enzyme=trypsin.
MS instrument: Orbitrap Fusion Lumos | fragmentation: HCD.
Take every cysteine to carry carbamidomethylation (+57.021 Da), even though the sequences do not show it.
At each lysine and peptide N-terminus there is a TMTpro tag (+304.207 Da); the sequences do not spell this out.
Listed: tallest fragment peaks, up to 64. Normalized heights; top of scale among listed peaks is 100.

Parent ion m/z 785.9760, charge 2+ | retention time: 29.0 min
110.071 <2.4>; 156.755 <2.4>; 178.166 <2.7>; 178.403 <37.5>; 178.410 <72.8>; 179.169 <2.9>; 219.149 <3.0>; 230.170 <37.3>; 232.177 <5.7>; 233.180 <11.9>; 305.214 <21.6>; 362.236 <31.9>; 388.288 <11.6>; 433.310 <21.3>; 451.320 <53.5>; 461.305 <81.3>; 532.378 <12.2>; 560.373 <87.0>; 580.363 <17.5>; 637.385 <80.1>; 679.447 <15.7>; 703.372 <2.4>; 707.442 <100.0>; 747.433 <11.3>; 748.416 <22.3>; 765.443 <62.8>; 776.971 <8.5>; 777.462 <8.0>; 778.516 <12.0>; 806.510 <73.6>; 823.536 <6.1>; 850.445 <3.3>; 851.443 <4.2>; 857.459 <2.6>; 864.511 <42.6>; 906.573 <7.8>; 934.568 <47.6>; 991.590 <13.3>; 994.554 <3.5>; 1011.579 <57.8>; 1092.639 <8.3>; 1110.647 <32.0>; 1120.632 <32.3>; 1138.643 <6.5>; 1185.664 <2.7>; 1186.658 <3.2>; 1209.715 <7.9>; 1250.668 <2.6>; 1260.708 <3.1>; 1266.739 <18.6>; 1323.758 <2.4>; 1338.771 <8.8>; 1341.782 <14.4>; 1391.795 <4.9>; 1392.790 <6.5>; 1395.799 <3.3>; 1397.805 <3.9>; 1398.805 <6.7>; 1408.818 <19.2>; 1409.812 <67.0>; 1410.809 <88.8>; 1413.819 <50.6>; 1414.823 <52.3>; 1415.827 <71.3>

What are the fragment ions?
[(451.320, "y1+ +K"), (580.363, "y2+ +E"), (637.385, "y3+ +G"), (765.443, "y4+ +Q"), (864.511, "y5+ +V"), (1011.579, "y6+ +F"), (1110.647, "y7+ +V"), (1209.715, "y8+ +V"), (362.236, "b1+ +G"), (461.305, "b2+ +V"), (560.373, "b3+ +V"), (707.442, "b4+ +F"), (806.510, "b5+ +V"), (934.568, "b6+ +Q"), (991.590, "b7+ +G"), (1120.632, "b8+ +E"), (747.433, "y4-H2O+"), (748.416, "y4-NH3+"), (994.554, "y6-NH3+"), (1092.639, "y7-H2O+"), (433.310, "a2+"), (532.378, "a3+"), (679.447, "a4+"), (778.516, "a5+"), (906.573, "a6+"), (776.971, "precursor-H2O++"), (777.462, "precursor-NH3++"), (305.214, "tag ion")]

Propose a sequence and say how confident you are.
GVVFVQGEK
Conf.: 99%

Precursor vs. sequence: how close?
A theoretical m/z of 785.9761 puts the error at -0.1 ppm.

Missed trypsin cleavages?
The peptide contains none.